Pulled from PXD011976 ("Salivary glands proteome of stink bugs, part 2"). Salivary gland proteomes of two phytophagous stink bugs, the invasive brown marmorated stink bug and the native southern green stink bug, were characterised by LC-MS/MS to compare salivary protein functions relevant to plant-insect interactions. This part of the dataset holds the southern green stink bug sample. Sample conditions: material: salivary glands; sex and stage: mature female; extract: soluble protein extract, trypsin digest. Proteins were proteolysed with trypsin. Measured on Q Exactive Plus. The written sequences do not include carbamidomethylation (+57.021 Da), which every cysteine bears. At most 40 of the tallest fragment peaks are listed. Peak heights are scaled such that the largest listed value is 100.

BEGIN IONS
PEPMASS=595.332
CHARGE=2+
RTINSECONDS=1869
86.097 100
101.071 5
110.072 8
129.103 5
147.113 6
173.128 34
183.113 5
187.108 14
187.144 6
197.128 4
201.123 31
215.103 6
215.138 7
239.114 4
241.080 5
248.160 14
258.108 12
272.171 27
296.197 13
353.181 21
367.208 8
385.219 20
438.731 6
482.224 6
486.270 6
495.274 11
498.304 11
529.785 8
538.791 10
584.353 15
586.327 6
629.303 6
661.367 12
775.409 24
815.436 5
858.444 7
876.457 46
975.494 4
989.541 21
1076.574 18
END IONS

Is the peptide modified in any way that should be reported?
Negative.

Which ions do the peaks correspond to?
y1 = 147.113, y2 = 248.160, y3 = 385.219, y4 = 498.304, y5 = 661.367, y6 = 775.409, y7 = 876.457, y7 2+ = 438.731, y8 = 989.541, y8 2+ = 495.274, y9 = 1076.574, y9 2+ = 538.791, b2 = 201.123, y1-H2O = 129.103, y3-H2O = 367.208, y7-H2O = 858.444, y8-H2O 2+ = 486.270, y9-H2O 2+ = 529.785, b2-H2O = 183.113, b3-H2O = 296.197, a2 = 173.128, prec-H2O 2+ = 586.327, int LT-CO = 187.144, int LT-H2O = 197.128, int LT = 215.138, int HT = 239.114, imm. L/I = 86.097, imm. H = 110.072

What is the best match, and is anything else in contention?
- LSLTNYLHTK, 99%

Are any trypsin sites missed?
None present.

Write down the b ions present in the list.
b2.

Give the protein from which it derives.
Nucleolar protein 56 (NEZAVI_LOCUS13215, A0A9P0HMM5), residues 252 to 261.

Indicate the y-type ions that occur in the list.
y1, y2, y3, y4, y5, y6, y7, y8 and y9.